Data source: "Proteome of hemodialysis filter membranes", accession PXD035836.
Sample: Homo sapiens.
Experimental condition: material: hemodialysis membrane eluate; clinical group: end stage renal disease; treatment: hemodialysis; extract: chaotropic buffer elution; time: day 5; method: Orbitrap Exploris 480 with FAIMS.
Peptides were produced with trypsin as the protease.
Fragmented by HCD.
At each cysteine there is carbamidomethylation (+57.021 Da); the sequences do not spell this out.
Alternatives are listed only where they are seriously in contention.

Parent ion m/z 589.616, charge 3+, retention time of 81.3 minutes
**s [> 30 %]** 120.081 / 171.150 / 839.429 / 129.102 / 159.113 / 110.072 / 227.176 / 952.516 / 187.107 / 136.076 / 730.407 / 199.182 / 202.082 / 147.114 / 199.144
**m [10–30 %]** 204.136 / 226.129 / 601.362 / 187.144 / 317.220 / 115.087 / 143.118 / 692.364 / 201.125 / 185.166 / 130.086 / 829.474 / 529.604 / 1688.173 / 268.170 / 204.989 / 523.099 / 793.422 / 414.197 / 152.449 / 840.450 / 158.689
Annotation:
y1 +K	147.114
y2 +G	204.136
y3 +L	317.220
y3++	159.113
y6 +NAV	601.362
y7 +E	730.407
y8 +V	829.474
b2 +SN	202.082
y1-H2O	129.102
y1-NH3	130.086
y2-NH3	187.107
internal VENA	414.197
Imm-F	120.081
Top candidate: SNVDMDFEVENAVLGK
Confidence in the match: fairly confident
PTMs: none; Chemical formula: C75H119N19O28S; Calculated mass: 1765.8193 Da; Share of listed intensity explained: 42%; Cleavages seen: 7 of 15; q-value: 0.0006; Protein match: Coagulation factor XIII A chain (F13A1, P00488); Protein's organism: Homo sapiens; Observed mass: 1765.826 Da; Residues the ladder does not order: S1-N2, V3-E8, N11-V13